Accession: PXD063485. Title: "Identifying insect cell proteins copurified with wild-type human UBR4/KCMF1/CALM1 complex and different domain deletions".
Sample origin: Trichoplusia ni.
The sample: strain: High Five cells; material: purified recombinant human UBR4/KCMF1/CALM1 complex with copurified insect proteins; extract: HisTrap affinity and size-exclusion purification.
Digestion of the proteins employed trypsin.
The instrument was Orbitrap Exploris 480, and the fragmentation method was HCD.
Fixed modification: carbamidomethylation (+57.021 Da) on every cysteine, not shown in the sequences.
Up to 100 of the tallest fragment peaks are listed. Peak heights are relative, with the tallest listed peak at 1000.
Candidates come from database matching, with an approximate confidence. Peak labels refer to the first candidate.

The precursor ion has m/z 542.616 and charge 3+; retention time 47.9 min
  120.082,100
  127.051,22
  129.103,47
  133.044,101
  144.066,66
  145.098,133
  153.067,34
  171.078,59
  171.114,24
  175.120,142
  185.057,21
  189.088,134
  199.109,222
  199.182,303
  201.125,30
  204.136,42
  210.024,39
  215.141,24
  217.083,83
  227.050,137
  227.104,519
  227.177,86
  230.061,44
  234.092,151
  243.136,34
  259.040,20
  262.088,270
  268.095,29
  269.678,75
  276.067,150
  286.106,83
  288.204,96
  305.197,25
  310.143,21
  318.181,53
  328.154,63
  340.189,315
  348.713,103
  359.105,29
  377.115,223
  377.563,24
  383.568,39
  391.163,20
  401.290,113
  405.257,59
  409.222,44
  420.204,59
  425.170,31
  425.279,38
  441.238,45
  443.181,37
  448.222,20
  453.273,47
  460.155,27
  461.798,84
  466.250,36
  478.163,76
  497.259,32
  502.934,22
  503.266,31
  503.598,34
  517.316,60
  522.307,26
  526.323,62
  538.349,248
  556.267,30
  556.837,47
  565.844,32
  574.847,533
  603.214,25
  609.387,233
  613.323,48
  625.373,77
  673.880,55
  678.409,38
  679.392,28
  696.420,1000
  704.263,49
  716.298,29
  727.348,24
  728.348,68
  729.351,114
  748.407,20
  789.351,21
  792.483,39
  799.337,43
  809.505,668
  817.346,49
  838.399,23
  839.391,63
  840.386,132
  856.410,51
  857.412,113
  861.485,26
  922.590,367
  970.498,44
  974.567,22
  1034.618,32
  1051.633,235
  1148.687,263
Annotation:
- 133.044: imm(C(cam))
- 171.114: int. TP-CO
- 175.120: y1
- 189.088: int. DT-CO
- 199.109: int. TP
- 199.182: int. LL-CO
- 201.125: int. LS
- 215.141: int. EL-CO
- 217.083: int. DT
- 227.104: int. PE
- 227.177: int. LL
- 234.092: a2
- 243.136: int. EL
- 262.088: b2
- 269.678: y4++
- 276.067: int. CD
- 288.204: y2
- 305.197: y5++
- 310.143: int. TPE-H2O
- 328.154: int. TPE
- 340.189: int. PEL
- 348.713: y6++
- 359.105: b3-H2O
- 377.115: b3
- 401.290: y3
- 405.257: y7++
- 409.222: int. LSAH
- 441.238: int. TPEL
- 443.181: int. DTPE
- 453.273: int. PELL
- 460.155: b4-H2O
- 461.798: y8++
- 478.163: b4
- 517.316: y9-H2O++
- 526.323: y9++
- 538.349: y4
- 565.844: y10-H2O++
- 574.847: y10++
- 609.387: y5
- 625.373: y11++
- 673.880: y12-H2O++
- 678.409: y6-H2O
- 679.392: y6-NH3
- 696.420: y6
- 704.263: b6
- 789.351: a7
- 792.483: y7-NH3
- 799.337: b7-H2O
- 809.505: y7
- 817.346: b7
- 922.590: y8
- 1051.633: y9
- 1148.687: y10
ID: TCDTPELLSAHLLR
Estimated confidence: 0.99
Modifications: only the fixed ones
Elemental formula: C69H116N20O23S
Explained intensity: 78%
Bonds covered: 12 of 13
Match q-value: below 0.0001
Protein's organism: Trichoplusia ni
Neutral mass: 1624.826 Da